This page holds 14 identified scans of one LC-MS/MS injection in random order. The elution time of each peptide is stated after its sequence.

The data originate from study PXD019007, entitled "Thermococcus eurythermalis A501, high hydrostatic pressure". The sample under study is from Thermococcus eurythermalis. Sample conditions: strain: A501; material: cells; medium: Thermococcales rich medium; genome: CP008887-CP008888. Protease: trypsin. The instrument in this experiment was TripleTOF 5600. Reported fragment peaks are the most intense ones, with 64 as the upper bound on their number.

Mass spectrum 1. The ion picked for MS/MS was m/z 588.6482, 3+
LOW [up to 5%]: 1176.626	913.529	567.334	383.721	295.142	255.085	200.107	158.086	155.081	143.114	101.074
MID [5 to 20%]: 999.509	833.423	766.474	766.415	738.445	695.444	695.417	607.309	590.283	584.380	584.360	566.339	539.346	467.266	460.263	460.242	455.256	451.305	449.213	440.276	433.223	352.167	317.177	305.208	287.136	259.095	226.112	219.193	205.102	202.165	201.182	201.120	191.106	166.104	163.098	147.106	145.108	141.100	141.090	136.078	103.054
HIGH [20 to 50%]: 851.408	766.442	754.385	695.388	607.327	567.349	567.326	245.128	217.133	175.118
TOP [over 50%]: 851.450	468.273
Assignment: [iTRAQ8plex]-YVQAFPFFGVER
Estimated confidence: very strong, 99%
Peak identities: 136.078 immonium Y, 175.118 y1, 217.133 int(FP-CO), 245.128 int(FP), 287.136 y2-NH3, 352.167 int(FFG), 440.276 a1, 460.263 y4, 468.273 b1, 539.346 a2, 567.349 b2, 590.283 y5-NH3, 607.327 y5, 695.417 b3, 738.445 a4, 754.385 y6, 766.442 b4, 833.423 y7-H2O, 851.450 y7, 913.529 b5
Retention time: 42.4 min

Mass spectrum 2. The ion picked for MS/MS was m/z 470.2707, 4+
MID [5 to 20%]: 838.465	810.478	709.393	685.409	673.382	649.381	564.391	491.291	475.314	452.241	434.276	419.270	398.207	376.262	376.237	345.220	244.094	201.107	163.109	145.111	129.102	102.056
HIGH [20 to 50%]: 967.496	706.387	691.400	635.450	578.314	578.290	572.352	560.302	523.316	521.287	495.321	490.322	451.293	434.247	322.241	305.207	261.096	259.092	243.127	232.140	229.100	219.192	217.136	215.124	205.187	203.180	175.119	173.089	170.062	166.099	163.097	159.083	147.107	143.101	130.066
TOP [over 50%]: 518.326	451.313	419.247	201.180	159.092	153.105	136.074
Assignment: [iTRAQ8plex]-ESGLFEYIAIK[iTRAQ8plex]
Estimated confidence: strong, 90%
Peak identities: 102.056 immonium E, 136.074 immonium Y, 434.247 b1, 451.313 y1, 521.287 b2, 560.302 b3-H2O, 564.391 y2, 578.314 b3, 635.450 y3, 673.382 b4-H2O, 691.400 b4, 838.465 b5, 967.496 b6
Retention time: 38.6 min

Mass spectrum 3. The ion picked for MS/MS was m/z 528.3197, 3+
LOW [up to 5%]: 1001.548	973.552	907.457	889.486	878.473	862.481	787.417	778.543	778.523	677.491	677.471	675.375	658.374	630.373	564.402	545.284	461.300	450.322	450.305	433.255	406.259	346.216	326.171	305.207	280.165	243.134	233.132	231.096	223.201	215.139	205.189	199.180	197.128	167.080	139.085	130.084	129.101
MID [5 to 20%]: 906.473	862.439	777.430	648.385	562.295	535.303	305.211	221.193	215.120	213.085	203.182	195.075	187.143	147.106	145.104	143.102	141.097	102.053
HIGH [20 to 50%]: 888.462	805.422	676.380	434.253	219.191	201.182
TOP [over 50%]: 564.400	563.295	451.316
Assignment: [iTRAQ8plex]-EEIETILK[iTRAQ8plex]
Estimated confidence: very strong, 99%
Peak identities: 187.143 int(TI-CO), 197.128 int(TI-H2O), 213.085 int(ET-H2O), 215.139 int(TI), 231.096 int(ET), 243.134 int(EI), 305.211 intact tag, 406.259 a1, 434.253 b1, 451.316 y1, 535.303 a2, 545.284 b2-H2O, 563.295 b2, 564.402 y2, 648.385 a3, 658.374 b3-H2O, 676.380 b3, 677.491 y3, 777.430 a4, 778.543 y4, 787.417 b4-H2O, 805.422 b4, 878.473 a5, 888.462 b5-H2O, 906.473 b5, 1001.548 b6-H2O
Retention time: 28.1 min

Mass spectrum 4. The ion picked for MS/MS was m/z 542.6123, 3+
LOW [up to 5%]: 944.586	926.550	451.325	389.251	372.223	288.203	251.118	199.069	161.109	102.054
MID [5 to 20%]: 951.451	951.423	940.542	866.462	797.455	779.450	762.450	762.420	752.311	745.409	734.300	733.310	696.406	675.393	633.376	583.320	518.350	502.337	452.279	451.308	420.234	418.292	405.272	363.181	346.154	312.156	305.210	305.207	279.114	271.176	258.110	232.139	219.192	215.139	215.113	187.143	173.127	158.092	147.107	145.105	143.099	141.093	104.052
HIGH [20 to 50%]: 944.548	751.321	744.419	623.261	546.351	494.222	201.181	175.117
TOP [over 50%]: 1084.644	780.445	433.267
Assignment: [iTRAQ8plex]-QIESIQEMMGR
Estimated confidence: very strong, 99%
Peak identities: 102.054 immonium E, 104.052 immonium M, 158.092 y1-NH3, 175.117 y1, 215.113 y2-NH3, 232.139 y2, 258.110 int(QE), 305.210 intact tag, 346.154 y3-NH3, 363.181 y3, 405.272 a1, 433.267 b1, 494.222 y4, 546.351 b2, 623.261 y5, 675.393 b3, 733.310 y6-H2O, 734.300 y6-NH3, 744.419 b4-H2O, 745.409 b4-NH3, 751.321 y6, 762.420 b4, 951.451 y8
Retention time: 31.3 min

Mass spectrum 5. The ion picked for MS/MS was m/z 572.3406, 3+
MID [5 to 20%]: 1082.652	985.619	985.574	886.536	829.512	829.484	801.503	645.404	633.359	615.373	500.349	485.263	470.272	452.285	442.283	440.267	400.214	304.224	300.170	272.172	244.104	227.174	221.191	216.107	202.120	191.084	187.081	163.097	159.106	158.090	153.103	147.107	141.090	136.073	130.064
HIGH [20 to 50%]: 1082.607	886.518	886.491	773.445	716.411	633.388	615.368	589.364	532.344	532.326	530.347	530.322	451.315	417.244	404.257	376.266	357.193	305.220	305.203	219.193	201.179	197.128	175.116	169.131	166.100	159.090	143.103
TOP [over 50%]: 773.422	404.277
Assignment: [iTRAQ8plex]-VQTPVLGWIIER
Estimated confidence: very strong, 99%
Peak identities: 158.090 y1-NH3, 159.090 immonium W, 175.116 y1, 357.193 int(LGW), 400.214 y3-NH3, 404.277 b1, 417.244 y3, 470.272 int(LGWI), 530.322 y4, 532.344 b2, 615.373 b3-H2O, 633.388 b3, 716.411 y5, 773.422 y6, 829.512 b5, 886.518 y7, 985.574 y8, 1082.652 y9
Retention time: 42.5 min

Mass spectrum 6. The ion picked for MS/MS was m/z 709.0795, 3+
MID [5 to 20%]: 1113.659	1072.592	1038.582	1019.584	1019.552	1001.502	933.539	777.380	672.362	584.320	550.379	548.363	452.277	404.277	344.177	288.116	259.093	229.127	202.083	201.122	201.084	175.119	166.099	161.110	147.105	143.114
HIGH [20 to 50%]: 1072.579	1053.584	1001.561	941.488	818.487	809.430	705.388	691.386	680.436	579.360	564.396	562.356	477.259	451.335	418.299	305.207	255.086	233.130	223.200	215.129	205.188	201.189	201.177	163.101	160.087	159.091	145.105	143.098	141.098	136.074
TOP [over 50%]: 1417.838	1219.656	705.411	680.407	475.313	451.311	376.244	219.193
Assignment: [iTRAQ8plex]-AVTELGGSAEILTQK[iTRAQ8plex]
Estimated confidence: very strong, 99%
Peak identities: 288.116 int(SAE), 305.207 intact tag, 344.177 int(TEL), 376.244 b1, 451.311 y1, 475.313 b2, 548.363 a3, 562.356 y2-NH3, 579.360 y2, 680.436 y3, 705.411 b4, 818.487 b5, 1001.561 b8-H2O, 1019.552 b8, 1072.592 b9-H2O, 1219.656 b10
Retention time: 29.9 min

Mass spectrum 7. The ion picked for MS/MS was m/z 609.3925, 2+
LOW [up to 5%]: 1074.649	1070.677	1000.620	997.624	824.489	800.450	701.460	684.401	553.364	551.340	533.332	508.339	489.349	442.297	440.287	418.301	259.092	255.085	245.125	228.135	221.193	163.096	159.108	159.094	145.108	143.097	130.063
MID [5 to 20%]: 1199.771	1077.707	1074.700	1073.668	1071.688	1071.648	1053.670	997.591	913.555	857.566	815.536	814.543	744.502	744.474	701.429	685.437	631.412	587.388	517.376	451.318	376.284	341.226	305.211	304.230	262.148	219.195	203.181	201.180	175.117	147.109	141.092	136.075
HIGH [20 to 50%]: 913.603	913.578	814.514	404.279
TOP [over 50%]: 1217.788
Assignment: [iTRAQ8plex]-VINLLVSR
Estimated confidence: very strong, 99%
Peak identities: 175.117 y1, 245.125 y2-NH3, 262.148 y2, 305.211 intact tag, 376.284 a1, 404.279 b1, 440.287 int(NLLV), 587.388 y5, 631.412 b3, 684.401 y6-NH3, 701.429 y6, 744.502 b4, 814.514 y7, 857.566 b5, 1217.788 precursor
Retention time: 37.0 min

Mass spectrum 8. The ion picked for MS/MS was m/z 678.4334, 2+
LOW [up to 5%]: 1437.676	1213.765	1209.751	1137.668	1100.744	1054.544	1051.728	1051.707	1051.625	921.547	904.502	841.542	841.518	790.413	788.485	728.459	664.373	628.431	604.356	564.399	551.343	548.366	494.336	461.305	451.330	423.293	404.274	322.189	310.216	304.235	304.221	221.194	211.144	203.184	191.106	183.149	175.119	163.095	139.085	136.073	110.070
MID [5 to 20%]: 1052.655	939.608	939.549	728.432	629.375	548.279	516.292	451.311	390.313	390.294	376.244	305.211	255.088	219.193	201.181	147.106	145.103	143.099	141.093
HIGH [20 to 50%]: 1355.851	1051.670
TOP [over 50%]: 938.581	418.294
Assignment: [iTRAQ8plex]-LPIVIAVGNR
Estimated confidence: very strong, 99%
Peak identities: 175.119 y1, 183.149 int(PI-CO), 211.144 int(PI), 305.211 intact tag, 390.294 a1, 418.294 b1, 423.293 int(PIVI), 494.336 int(PIVIA), 516.292 y5, 628.431 b3, 629.375 y6, 728.432 y7, 841.518 y8, 921.547 y9-NH3, 938.581 y9
Retention time: 33.5 min

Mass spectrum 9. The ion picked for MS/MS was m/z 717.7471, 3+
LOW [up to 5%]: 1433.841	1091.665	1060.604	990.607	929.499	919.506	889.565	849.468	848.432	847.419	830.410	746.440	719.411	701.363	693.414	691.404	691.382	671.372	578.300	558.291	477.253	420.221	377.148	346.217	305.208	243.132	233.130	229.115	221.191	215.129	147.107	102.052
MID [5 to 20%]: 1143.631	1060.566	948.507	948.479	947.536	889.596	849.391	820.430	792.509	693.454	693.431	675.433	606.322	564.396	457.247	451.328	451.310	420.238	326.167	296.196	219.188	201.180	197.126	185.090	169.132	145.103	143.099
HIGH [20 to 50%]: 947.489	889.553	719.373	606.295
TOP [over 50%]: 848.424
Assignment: [iTRAQ8plex]-DGELEVITTPVELK[iTRAQ8plex]
Estimated confidence: very strong, 99%
Peak identities: 305.208 intact tag, 326.167 int(PVE), 420.238 b1, 451.310 y1, 477.253 b2, 564.396 y2, 578.300 a3, 606.295 b3, 675.433 y3-H2O, 691.382 a4, 693.454 y3, 701.363 b4-H2O, 719.373 b4, 792.509 y4, 820.430 a5, 830.410 b5-H2O, 848.432 b5, 889.565 y5, 929.499 b6-H2O, 947.489 b6, 990.607 y6, 1060.566 b7, 1091.665 y7, 1143.631 b8-H2O
Retention time: 33.4 min

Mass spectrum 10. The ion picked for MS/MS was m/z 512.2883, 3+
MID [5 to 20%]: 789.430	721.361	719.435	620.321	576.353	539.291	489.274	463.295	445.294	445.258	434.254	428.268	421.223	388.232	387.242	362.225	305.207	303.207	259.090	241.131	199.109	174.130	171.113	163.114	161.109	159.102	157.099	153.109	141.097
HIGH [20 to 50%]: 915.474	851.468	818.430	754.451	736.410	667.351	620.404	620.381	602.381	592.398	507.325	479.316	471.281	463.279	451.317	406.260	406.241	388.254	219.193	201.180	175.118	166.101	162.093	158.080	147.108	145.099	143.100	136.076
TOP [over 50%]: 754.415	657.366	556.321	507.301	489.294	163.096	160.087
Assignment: [iTRAQ8plex]-TTLPPTGAGLM[Oxidation]R
Estimated confidence: very strong, 99%
Peak identities: 175.118 y1, 406.260 b1, 479.316 a2, 489.294 b2-H2O, 507.301 b2, 556.321 y6-CH4SO, 592.398 a3, 602.381 b3-H2O, 620.321 y6, 620.381 b3, 657.366 y7-CH4SO, 721.361 y7, 754.415 y8-CH4SO, 818.430 y8, 851.468 y9-CH4SO, 915.474 y9
Retention time: 16.2 min

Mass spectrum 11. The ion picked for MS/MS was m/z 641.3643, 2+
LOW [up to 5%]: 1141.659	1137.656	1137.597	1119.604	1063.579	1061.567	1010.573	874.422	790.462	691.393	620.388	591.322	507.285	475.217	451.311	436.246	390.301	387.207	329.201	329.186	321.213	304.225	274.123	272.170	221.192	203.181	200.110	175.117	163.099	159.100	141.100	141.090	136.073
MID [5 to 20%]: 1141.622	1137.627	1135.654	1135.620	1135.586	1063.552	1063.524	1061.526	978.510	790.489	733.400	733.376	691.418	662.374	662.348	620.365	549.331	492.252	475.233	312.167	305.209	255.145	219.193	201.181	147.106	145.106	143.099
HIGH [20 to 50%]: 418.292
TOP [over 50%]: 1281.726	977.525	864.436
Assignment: [iTRAQ8plex]-IMAAVYGPR
Estimated confidence: very strong, 99%
Peak identities: 136.073 immonium Y, 175.117 y1, 255.145 y2-NH3, 272.170 y2, 274.123 int(MAA), 305.209 intact tag, 312.167 y3-NH3, 390.301 a1, 418.292 b1, 475.233 y4-NH3, 492.252 y4, 549.331 b2, 591.322 y5, 620.365 b3, 662.374 y6, 691.418 b4, 733.400 y7, 790.489 b5, 864.436 y8, 1010.573 b7, 1281.726 precursor
Retention time: 29.3 min

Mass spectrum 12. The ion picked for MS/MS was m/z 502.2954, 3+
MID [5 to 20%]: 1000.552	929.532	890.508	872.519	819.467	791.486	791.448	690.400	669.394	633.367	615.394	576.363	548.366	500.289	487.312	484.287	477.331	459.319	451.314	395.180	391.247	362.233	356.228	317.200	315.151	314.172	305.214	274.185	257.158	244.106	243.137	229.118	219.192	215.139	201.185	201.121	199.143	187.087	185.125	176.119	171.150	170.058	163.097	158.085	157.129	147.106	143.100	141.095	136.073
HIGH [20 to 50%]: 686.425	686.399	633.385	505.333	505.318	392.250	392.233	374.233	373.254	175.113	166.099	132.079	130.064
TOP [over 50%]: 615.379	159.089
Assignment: [iTRAQ8plex]-SIAGWALEVVR
Estimated confidence: very strong, 99%
Peak identities: 159.089 immonium W, 171.150 int(VV-CO), 199.143 int(VV), 229.118 int(EV), 243.137 y4-NH3(2+), 244.106 int(GW), 257.158 y2-NH3, 274.185 y2, 305.214 intact tag, 314.172 int(ALE), 356.228 y3-NH3, 373.254 y3, 392.250 b1, 477.331 a2, 484.287 y4-H2O, 487.312 b2-H2O, 505.333 b2, 548.366 a3, 576.363 b3, 615.379 y5, 633.385 b4, 669.394 y6-NH3, 686.425 y6, 819.467 b5, 890.508 b6, 929.532 y8, 1000.552 y9
Retention time: 40.8 min

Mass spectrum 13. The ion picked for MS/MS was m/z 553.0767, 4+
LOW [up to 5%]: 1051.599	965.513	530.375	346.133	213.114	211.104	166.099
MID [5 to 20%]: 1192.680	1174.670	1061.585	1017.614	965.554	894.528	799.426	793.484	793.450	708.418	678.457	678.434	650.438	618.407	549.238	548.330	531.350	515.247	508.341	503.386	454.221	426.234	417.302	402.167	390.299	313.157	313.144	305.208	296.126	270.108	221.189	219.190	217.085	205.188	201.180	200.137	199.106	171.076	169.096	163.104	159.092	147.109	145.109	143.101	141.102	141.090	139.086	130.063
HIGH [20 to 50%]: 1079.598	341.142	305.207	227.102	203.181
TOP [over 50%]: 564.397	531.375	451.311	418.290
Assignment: [iTRAQ8plex]-LLFDTANIPENIIK[iTRAQ8plex]
Estimated confidence: very strong, 99%
Peak identities: 199.106 int(PE-CO), 227.102 int(PE), 305.208 intact tag, 341.142 int(PEN), 390.299 a1, 418.290 b1, 451.311 y1, 503.386 a2, 531.375 b2, 564.397 y2, 650.438 a3, 678.457 b3, 793.484 b4, 894.528 b5, 965.554 b6, 1017.614 y6, 1051.599 a7, 1061.585 b7-H2O, 1079.598 b7, 1174.670 b8-H2O, 1192.680 b8
Retention time: 39.8 min

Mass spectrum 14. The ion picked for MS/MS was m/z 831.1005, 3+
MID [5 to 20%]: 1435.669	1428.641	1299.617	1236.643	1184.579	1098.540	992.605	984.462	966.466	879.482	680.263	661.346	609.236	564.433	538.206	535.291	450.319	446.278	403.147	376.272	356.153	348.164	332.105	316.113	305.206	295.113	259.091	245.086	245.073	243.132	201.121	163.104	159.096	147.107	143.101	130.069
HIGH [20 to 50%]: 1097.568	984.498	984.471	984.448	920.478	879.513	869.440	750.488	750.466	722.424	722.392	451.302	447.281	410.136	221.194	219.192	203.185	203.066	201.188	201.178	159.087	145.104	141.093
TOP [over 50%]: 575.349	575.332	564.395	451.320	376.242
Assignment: [iTRAQ8plex]-AAQFM[Oxidation]DISDEALEWLK[iTRAQ8plex]
Estimated confidence: very strong, 99%
Peak identities: 316.113 int(DEA), 332.105 int(SDE), 403.147 int(SDEA), 410.136 int(FM[Oxidation]D), 447.281 b2, 451.320 y1, 564.395 y2, 575.349 b3, 722.424 b4, 750.488 y3, 869.440 b5, 879.513 y4, 920.478 b6-CH4SO, 966.466 b6-H2O, 984.471 b6, 992.605 y5, 1097.568 b7, 1184.579 b8, 1299.617 b9, 1428.641 b10
Retention time: 46.1 min